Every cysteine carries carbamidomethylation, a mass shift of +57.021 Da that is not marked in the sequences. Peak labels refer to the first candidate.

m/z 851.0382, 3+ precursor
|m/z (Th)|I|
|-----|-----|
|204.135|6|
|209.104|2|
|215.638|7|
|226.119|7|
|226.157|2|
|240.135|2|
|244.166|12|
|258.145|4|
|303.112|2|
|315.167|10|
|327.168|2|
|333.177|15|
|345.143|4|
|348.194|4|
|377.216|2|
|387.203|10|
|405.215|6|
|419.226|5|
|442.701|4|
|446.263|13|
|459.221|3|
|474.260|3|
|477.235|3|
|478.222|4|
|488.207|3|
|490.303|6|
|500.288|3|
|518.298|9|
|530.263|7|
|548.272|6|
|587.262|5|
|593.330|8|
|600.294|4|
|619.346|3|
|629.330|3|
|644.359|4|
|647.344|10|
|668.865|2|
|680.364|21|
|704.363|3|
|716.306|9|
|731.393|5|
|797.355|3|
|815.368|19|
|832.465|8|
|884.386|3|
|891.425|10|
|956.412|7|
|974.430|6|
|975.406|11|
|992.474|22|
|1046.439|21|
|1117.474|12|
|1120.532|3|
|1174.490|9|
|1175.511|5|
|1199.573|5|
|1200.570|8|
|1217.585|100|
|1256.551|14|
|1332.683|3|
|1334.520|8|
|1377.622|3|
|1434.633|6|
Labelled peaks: 244.17 [y2]; 474.26 [y4]; 644.36 [y6]; 731.39 [y7]; 891.43 [y8]; 992.47 [y9]; 1120.53 [y10]; 1217.59 [y11]; 1377.62 [y12]; 1434.63 [y13]; 209.10 [b2]; 587.26 [b5]; 716.31 [b6]; 815.37 [b7]; 975.41 [b8]; 488.21 [b8²⁺]; 1046.44 [b9]; 1117.47 [b10]; 1174.49 [b11]; 1334.52 [b12]; 226.16 [y2-H2O]; 1199.57 [y11-H2O]; 1200.57 [y11-NH3]; 600.29 [y11-H2O²⁺]; 974.43 [y18-NH3²⁺]; 797.36 [b7-H2O]; 226.12 [int. PQ]; 240.14 [int. SGL-H2O]; 258.15 [int. SGL]; 303.11 [int. CAA]; 327.17 [int. PQT]
Candidate: AHSQYEVCAAGCPQTCSGLTEPK (0.99)
Molecular formula: C104H163N31O38S3; Bonds covered: 16 of 22; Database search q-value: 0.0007; Protein's organism: Danio rerio; Order not fixed by the main ion series: A1-H2, S3-Y5, G18-L19, T20-E21, P22-K23

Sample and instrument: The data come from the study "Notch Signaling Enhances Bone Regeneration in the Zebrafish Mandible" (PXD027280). Organism of origin: Danio rerio. Sample conditions: material: regenerating mandible tissue. Digestion: trypsin. Run on Q Exactive HF. The peak lists were processed by MaxQuant, which moves fragments of known charge to their 1+ m/z.